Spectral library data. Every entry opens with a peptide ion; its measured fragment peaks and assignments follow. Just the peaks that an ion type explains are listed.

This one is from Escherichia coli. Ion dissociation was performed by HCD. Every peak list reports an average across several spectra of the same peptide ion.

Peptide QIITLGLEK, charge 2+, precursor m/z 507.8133
84.045 6 Imm-E-H2O
84.081 9 Imm-K-NH3
86.097 100 Imm-L/I
101.072 7 a1+
102.055 9 Imm-E
129.102 29 y1-H2O+
130.087 11 y1-NH3+
147.113 21 y1+
214.155 32 a2+
224.140 18 b2-H2O+
242.150 8 b2+
243.134 18 internal LE
258.145 13 y2-H2O+
272.160 6 internal TLG
276.156 13 y2+
337.224 5 b3-H2O+
439.257 6 b4-NH3+
446.261 27 y4+
498.809 27 precursor-H2O++
559.346 19 y5+
608.377 12 b6-H2O+
660.393 43 y6+
773.477 34 y7+
Assignment confidence: 99%

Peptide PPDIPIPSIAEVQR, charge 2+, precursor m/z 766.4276
175.117 9 y1+
213.084 29 internal PD
310.136 70 b3+
395.224 39 a4+
402.242 7 y3+
423.219 37 b4+
605.364 8 a6+
633.358 9 b6+
899.484 56 y8+
1012.564 8 y9+
1109.618 100 y10+
1222.709 7 y11+
1223.700 10 y11+ iso1
1337.725 6 y12+
Assignment confidence: 99%

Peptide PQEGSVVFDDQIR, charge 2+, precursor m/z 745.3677
101.071 18 Imm-Q
120.081 100 Imm-F
175.119 49 y1+
198.123 21 a2+
226.119 52 b2+
355.163 20 b3+
416.262 32 y3+
531.287 26 y4+
793.383 23 y6+
892.456 23 y7+
1135.579 25 y10+
1264.618 30 y11+
Assignment confidence: 99%

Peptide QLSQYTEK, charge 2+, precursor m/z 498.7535
101.071 24 a1+
102.055 14 Imm-E
129.102 100 y1-H2O+
130.087 36 y1-NH3+
136.076 36 Imm-Y
147.113 55 y1+
214.155 34 a2+
224.140 15 b2-H2O+
225.123 13 b2-NH3+
258.145 28 y2-H2O+
276.156 20 y2+
311.172 15 b3-H2O+
377.204 35 y3+
439.231 20 b4-H2O+
540.267 31 y4+
651.298 20 y5-NH3+
755.356 26 y6+
Assignment confidence: 99%

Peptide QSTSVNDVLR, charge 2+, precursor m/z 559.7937
84.045 25 Imm-Q-NH3
86.097 72 Imm-L/I
101.071 27 a1+
175.119 52 y1+
188.102 9 a2+
198.086 26 b2-H2O+
216.097 31 b2+
288.202 11 y2+
387.268 33 y3+
550.787 100 precursor-H2O++
616.338 97 y5+
715.411 32 y6+
802.438 53 y7+
903.490 46 y8+
990.505 10 y9+
Assignment confidence: 99%